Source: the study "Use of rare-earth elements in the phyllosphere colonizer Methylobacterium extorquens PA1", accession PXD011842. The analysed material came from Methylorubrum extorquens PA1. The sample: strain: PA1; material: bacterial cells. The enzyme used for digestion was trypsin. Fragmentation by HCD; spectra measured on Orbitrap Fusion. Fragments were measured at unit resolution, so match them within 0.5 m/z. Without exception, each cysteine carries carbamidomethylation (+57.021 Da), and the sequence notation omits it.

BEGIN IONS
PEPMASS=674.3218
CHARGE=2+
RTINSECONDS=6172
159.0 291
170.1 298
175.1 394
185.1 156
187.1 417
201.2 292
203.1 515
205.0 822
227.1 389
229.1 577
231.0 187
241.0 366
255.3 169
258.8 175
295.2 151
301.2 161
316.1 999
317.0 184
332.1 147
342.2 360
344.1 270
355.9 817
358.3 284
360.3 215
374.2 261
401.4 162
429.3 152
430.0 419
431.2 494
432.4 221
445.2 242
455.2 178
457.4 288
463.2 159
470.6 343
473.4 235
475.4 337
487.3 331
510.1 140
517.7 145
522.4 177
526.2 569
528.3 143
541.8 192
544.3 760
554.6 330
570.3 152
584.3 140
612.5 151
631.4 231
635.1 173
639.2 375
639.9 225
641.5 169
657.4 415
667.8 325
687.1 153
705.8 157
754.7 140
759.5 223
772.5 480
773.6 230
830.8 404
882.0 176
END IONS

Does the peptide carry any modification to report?
No modifications to list.

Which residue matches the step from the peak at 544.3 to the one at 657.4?
Difference 113.1, in line with leucine or isoleucine (L/I) (residue mass 113.1).

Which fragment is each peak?
  205.0 y_2 +DA
  463.2 y_4 +EE
  203.1 b_2 +MA
  316.1 b_3 +I
  429.3 b_4 +L
  544.3 b_5 +D
  657.4 b_6 +I
  772.5 b_7 +D
  445.2 y_4-H2O
  185.1 b_2-H2O
  526.2 b_5-H2O
  175.1 a_2
  401.4 a_4
  773.6 b_7 iso1

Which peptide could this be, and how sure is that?
1. MAILDIDLEEDA	near certain

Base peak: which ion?
The signal at m/z 316.1 corresponds to b_3, namely the first 3 residues (MAI), charge 1+.

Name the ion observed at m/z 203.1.
m/z 203.1 is due to b_2, that is, the first 2 residues (MA), charge 1+.

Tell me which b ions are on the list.
b2, b3, b4, b5, b6 and b7.

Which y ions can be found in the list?
y2 and y4.